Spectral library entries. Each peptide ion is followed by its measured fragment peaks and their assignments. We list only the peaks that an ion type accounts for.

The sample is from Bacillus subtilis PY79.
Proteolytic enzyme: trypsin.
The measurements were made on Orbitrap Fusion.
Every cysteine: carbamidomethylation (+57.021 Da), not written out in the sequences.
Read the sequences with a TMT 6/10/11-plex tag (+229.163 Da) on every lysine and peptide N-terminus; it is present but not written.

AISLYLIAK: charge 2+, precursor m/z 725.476
136.076	12	immonium Y
230.171	100	intact tag
273.213	23	a1
301.208	57	b1
364.188	9	int. SLY
376.277	49	y1
386.298	16	a2
414.293	36	b2
447.314	46	y2
501.325	56	b3
560.399	25	y3
586.415	16	a4
596.398	11	b4-H2O
614.410	51	b4
673.484	18	y4
749.478	13	a5
777.474	70	b5
836.547	22	y5
890.558	49	b6
1003.642	20	b7
1036.662	19	y7
P(correct): 0.99

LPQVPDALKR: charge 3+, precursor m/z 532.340
175.119	11	y1
230.171	44	intact tag
315.261	11	a1
325.189	5	int. PQV
343.256	23	b1
568.369	16	b3
639.444	5	a4
667.439	6	b4
716.503	59	y4
814.506	4	y5-NH3
831.531	12	y5
879.521	9	b6
911.561	5	y6-NH3
928.585	33	y6
1252.767	39	y9
1595.013	100	precursor
P(correct): 0.99